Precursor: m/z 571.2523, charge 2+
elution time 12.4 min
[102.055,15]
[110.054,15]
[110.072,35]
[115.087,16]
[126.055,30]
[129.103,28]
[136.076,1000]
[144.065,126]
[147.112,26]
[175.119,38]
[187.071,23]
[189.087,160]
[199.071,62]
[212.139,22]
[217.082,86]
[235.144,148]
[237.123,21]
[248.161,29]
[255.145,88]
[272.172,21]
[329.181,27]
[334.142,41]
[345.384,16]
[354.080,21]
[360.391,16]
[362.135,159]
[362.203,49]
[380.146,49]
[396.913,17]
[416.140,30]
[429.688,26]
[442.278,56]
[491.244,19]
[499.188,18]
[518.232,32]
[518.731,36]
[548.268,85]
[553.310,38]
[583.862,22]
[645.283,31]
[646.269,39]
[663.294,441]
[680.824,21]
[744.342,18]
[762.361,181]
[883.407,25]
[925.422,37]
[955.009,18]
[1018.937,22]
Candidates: {"DTYVN[+0.9840]GENTK": 0.99}
Mods: deamidation on N5 | Chemical formula: C47H72N12O21 | Theoretical neutral mass: 1140.4935 Da | Error: -3.0 ppm | Matched intensity: 72% | Bonds covered: 8 of 9 | Precursor neutral mass: 1140.490 Da
Fragment ions: 102.055 [imm. E] | 129.103 [y1-H2O] | 136.076 [imm. Y] | 147.112 [y1] | 187.071 [int(GE)] | 189.087 [a2] | 199.071 [b2-H2O] | 217.082 [b2] | 248.161 [y2] | 362.135 [b3-H2O] | 362.203 [y3] | 380.146 [b3] | 416.140 [int(N[+0.9840]GEN)] | 491.244 [y4] | 548.268 [y5] | 645.283 [y6-H2O] | 646.269 [y6-NH3] | 663.294 [y6] | 744.342 [y7-H2O] | 762.361 [y7] | 925.422 [y8]

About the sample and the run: The proteins had been digested by trypsin. Instrument used: Q Exactive HF. Fragmentation used: HCD.